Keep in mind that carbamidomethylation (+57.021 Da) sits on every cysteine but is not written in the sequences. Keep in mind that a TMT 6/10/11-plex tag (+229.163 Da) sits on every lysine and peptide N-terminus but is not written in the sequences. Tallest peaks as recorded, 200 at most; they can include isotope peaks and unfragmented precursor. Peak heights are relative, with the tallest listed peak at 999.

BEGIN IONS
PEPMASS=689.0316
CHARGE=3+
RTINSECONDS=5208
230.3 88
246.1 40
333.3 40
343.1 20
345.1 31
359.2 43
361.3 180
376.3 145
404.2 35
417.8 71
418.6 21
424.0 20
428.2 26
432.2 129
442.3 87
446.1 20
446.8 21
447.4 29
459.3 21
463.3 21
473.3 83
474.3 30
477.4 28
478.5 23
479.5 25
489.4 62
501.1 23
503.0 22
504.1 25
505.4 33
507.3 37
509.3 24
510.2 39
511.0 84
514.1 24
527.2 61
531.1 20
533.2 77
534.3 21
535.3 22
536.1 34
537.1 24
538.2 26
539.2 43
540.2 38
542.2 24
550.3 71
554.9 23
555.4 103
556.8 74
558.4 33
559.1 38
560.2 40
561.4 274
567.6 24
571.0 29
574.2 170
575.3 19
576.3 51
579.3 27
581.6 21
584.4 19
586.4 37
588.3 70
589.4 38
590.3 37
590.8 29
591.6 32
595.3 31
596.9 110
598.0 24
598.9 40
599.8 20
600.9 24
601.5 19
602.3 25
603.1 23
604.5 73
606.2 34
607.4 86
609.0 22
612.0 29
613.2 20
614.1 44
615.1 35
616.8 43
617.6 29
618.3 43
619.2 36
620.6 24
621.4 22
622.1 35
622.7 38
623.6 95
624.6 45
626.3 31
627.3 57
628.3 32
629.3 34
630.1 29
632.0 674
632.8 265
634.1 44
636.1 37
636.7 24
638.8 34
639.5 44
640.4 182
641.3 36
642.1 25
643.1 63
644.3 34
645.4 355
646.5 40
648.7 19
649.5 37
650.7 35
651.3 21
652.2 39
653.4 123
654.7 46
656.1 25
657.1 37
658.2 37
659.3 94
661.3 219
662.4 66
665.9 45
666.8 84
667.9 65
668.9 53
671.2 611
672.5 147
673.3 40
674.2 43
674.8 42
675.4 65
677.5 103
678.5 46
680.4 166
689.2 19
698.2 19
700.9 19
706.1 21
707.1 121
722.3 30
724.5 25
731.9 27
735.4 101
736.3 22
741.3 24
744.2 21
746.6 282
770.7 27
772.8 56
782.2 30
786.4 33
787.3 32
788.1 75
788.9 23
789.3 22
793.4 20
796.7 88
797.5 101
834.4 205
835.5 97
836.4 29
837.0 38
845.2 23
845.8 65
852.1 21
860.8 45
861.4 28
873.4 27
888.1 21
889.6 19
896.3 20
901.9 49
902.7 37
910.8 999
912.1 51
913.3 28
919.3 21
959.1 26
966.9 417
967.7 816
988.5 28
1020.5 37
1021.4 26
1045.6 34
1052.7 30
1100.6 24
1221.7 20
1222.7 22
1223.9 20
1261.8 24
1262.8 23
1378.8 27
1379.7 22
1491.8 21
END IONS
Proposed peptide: NMFLVGEGDSVITQVLN
Estimated probability: 90%
Next best: none close
Elemental formula: C88[13C]4H150N21[15N]O29S; Calculated monoisotopic mass: 2064.0764 Da; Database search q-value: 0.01; Observed mass: 2064.073 Da; Termini: one end was not made by the enzyme; Order not fixed by the main ion series: N1-L4, G6-E7, V11-I12
Peak identities:
* 246.1 = y2
* 345.1 = y3
* 473.3 = y4
* 474.3 = y4 isotope
* 574.2 = y5
* 575.3 = y5 isotope
* 596.9 = b9²⁺
* 640.4 = b10²⁺
* 735.4 = b4
* 736.3 = b4 isotope
* 746.6 = b12²⁺
* 786.4 = y7
* 796.7 = b13²⁺
* 834.4 = b5
* 835.5 = b5 isotope
* 910.8 = b15²⁺
* 966.9 = b16²⁺
* 988.5 = y9
* 1020.5 = b7
* 1021.4 = b7 isotope
* 1045.6 = y10
* 1491.8 = b12

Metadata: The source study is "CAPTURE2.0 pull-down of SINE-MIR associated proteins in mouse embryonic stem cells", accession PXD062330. The sample comes from Mus musculus. The study asks which proteins associate with MIR (a SINE transposable element family) in mouse embryonic stem cells. Cell lines expressing biotinylated dCas9 with MIR-targeting sgRNAs were used for CAPTURE2.0 biotin pull-down, and the captured proteins were quantified by TMT-labelled mass spectrometry, with the conditions multiplexed in one run. Experimental condition: strain: embryonic stem cells; material: cells; extract: CAPTURE2.0 biotin pull-down (biotinylated dCas9 with MIR-targeting sgRNAs). The proteins had been digested by trypsin. For these measurements the instrument was Orbitrap Eclipse and fragmentation was done by CID. Fragment masses are of low resolution, good to about 0.5 m/z.